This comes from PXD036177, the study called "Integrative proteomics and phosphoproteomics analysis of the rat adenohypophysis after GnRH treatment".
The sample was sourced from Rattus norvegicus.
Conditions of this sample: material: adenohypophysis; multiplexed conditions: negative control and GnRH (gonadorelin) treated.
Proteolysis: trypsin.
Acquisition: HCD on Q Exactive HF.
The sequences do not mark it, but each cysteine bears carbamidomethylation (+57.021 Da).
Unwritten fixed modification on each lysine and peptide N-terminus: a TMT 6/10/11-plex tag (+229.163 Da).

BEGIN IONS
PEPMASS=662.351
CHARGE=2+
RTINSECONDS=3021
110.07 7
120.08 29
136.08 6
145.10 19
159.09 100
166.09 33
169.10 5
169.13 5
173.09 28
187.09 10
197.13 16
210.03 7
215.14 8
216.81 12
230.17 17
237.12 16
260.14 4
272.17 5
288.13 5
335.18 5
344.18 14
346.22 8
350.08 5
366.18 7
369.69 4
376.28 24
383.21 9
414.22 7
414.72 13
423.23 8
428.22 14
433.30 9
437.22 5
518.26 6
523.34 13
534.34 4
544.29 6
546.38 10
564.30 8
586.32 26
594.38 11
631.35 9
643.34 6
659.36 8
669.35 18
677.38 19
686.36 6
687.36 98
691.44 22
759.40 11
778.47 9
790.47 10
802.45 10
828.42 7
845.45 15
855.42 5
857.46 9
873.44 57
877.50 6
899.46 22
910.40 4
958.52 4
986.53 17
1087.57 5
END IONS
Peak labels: 159.09 (Imm-W), 687.36 (b5), 873.44 (b6), 166.09 (y1), 120.08 (Imm-F), 173.09 (internal TA), 586.32 (b4), 145.10 (internal TA-CO), 669.35 (b5-H2O), 986.53 (b7), 230.17 (whole tag), 197.13 (internal LT-H2O), 237.12 (y2), 845.45 (a6), 215.14 (internal LT), 288.13 (internal TW), 1087.57 (b8), 260.14 (internal TW-CO)
Interpretation: GQGNTWLTAF [99%]
Modified residues: only the fixed ones
Molecular formula: C58[13C]4H91N14[15N]O17
Monoisotopic mass: 1322.6822 Da
Share of listed intensity explained: 55%
Cleavages seen: 6 of 9
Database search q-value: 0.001
Observed mass: 1322.687 Da
Peptide ends: one end was not made by the enzyme